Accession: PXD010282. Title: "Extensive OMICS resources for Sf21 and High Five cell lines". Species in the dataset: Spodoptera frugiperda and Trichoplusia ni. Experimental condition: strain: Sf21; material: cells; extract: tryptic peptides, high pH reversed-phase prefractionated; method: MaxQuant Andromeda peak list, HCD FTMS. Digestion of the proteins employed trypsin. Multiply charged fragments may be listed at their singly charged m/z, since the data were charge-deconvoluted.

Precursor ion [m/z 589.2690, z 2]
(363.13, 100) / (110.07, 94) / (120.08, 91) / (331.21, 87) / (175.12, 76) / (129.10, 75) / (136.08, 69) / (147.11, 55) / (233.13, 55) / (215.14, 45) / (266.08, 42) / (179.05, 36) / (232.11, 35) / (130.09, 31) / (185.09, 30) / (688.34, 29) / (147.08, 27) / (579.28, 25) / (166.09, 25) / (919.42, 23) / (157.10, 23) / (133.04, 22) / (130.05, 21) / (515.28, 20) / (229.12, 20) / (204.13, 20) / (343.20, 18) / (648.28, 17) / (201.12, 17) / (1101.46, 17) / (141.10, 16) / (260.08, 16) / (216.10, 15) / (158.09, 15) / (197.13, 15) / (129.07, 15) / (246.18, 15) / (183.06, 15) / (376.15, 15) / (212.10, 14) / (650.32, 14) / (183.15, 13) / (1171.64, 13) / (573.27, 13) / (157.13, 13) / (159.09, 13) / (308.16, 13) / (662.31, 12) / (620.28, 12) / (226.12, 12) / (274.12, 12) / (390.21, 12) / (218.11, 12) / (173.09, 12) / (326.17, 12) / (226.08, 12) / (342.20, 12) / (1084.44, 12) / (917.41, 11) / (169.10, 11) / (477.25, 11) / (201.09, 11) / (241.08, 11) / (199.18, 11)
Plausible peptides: {"PYDNPNSWGK": 0.90}
Mods: none; Calculated monoisotopic mass: 1176.5200 Da; Precursor mass error: +2.9 ppm; Intensity explained: 24%; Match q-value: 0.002; Precursor neutral mass: 1176.523 Da
Annotated peaks: 129.10 y1-H2O | 130.09 y1-NH3 | 136.08 Imm-Y | 147.11 y1 | 159.09 Imm-W | 204.13 y2 | 233.13 a2 | 376.15 b3 | 390.21 y3 | 477.25 y4 | 688.34 y6 | 917.41 y8